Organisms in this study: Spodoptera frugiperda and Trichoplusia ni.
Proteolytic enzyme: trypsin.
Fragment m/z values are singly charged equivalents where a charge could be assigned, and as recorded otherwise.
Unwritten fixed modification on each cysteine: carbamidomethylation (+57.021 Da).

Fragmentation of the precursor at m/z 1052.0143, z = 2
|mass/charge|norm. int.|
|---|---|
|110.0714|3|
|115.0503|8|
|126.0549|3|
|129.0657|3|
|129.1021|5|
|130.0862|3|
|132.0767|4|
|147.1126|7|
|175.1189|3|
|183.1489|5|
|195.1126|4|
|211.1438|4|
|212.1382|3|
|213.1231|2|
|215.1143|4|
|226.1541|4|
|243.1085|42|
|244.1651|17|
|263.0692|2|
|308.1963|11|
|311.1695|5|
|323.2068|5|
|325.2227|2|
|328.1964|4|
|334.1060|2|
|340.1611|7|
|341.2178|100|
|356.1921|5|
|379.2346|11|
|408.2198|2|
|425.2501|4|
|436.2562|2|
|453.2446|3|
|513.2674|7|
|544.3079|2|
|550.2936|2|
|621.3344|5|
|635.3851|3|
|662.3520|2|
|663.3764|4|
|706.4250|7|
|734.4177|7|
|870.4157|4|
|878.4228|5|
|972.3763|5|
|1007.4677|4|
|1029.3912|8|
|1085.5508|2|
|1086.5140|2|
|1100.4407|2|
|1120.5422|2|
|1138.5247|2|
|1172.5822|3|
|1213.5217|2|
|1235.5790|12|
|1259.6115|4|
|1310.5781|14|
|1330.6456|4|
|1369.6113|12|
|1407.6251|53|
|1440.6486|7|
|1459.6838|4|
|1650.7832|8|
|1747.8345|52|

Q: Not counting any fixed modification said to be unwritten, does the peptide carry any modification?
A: No, none.

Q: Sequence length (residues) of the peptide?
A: 21 residues.

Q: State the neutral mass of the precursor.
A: 2102.014 Da, i.e. (m/z − 1.00728) × 2.

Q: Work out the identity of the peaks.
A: 147.1126 -> y1 +K; 244.1651 -> y2 +P; 341.2178 -> y3 +P; 513.2674 -> y5 +GD; 870.4157 -> y8 +ELD; 1369.6113 -> y13; 1440.6486 -> y14 +A; 1650.7832 -> y16 +PL; 1747.8345 -> y17 +P; 115.0503 -> b2 +GG; 243.1085 -> b3 +Q; 356.1921 -> b4 +L; 453.2446 -> b5 +P; 550.2936 -> b6 +P; 663.3764 -> b7 +L; 734.4177 -> b8 +A; 129.1021 -> y1-H2O; 130.0862 -> y1-NH3; 226.1541 -> y2-H2O; 323.2068 -> y3-H2O; 215.1143 -> a3; 328.1964 -> a4; 425.2501 -> a5; 635.3851 -> a7; 706.4250 -> a8; 129.0657 -> int AG; 183.1489 -> int LP-CO; 195.1126 -> int PP; 211.1438 -> int LP; 308.1963 -> int LPP; 379.2346 -> int PPLA; 436.2562 -> int QLPP

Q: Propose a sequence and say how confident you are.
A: GGQLPPLAGPETDELDGDPPK
Confidence: 99%

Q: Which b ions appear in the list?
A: b2, b3, b4, b5, b6, b7 and b8.

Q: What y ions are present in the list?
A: y1, y2, y3, y5, y8, y13, y14, y16 and y17.

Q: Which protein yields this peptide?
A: Uncharacterized protein LOC118267784 isoform X1 (LOC118267784, A0A9R0D2H3, Spodoptera frugiperda), residues 82 to 102 (not unique: other genes encoding it, 1).